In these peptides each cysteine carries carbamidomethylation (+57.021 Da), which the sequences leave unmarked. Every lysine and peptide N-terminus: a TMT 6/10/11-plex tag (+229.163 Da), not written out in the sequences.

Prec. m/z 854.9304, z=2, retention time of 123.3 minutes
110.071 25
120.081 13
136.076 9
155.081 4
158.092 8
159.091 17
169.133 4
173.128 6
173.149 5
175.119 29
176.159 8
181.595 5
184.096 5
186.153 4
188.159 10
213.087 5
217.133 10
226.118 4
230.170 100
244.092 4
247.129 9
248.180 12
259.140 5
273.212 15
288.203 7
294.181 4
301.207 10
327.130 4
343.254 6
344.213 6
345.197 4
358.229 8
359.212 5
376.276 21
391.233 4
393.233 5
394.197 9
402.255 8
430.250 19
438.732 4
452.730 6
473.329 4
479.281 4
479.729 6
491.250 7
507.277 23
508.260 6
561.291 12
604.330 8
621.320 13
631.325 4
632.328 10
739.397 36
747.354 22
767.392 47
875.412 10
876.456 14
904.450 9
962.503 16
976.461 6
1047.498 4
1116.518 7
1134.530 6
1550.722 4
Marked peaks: 175.119 [y1 +R]; 962.503 [y8]; 301.207 [b1 +A]; 430.250 [b2 +E]; 561.291 [b3 +M]; 632.328 [b4 +A]; 747.354 [b5 +D]; 875.412 [b6 +Q]; 976.461 [b7 +T]; 1047.498 [b8 +A]; 1134.530 [b9 +S]; 158.092 [y1-NH3]; 259.140 [y2-NH3]; 1116.518 [b9-H2O]; 273.212 [a1]; 402.255 [a2]; 604.330 [a4]; 159.091 [imm W]; 230.170 [whole tag]
Leading candidate: AEMADQTASWLTR
How sure: 0.99
Precursor neutral mass: 1707.846 Da
Residues the ladder does not order: W10-T12

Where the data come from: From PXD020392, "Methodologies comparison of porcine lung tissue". Taxon: Sus scrofa domesticus. Experimental condition: material: lung tissue; tmt mix: control and hydrogen sulfide inhalation lung samples; fraction: fraction 4. The digesting enzyme was trypsin. Peptides were fragmented with HCD and the spectra were recorded on Orbitrap Fusion Lumos.